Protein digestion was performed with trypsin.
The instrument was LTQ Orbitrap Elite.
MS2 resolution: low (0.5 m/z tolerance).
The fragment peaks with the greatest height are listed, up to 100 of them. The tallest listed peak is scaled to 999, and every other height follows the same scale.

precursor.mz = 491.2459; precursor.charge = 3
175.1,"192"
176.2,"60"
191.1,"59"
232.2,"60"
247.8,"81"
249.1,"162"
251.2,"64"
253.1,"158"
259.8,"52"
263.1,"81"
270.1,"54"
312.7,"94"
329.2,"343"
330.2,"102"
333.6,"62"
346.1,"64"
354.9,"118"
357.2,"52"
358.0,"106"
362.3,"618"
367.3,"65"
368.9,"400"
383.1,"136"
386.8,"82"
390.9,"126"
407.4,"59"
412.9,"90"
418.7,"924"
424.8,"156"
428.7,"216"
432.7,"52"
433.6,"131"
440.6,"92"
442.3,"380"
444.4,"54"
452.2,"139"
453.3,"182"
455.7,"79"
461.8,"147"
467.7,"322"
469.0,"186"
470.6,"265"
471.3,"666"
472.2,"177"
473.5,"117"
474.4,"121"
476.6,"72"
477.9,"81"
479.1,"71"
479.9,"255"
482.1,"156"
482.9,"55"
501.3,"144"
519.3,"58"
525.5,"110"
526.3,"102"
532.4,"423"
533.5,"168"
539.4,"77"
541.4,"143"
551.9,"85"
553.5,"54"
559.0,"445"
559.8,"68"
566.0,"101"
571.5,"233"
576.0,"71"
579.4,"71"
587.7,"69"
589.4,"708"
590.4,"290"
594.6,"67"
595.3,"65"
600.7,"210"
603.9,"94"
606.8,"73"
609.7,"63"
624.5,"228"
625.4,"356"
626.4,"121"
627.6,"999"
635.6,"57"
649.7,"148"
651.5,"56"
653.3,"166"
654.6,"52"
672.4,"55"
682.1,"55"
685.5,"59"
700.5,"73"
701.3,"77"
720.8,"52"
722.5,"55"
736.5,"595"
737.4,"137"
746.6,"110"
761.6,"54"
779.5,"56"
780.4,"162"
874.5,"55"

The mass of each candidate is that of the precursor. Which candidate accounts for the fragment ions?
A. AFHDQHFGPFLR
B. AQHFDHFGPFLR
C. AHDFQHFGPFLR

AFHDQHFGPFLR, labeled A. b and y ions with a match: 14 for A, 10 for B and 12 for C.

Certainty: firm
Ion assignments: 627.6 is y10(2+) | 418.7 is y10(3+) | 589.4 is y5 | 471.3 is b4 | 736.5 is y6 | 559.0 is y9(2+) | 532.4 is y4 | 368.9 is y6(2+) or b6(2+) | 442.3 is b7(2+) | 467.7 is y11(3+) | 590.4 is y5+i | 175.1 is y1 | 472.2 is b4+i | 533.5 is y4+i | 501.3 is y8(2+) | 737.4 is y6+i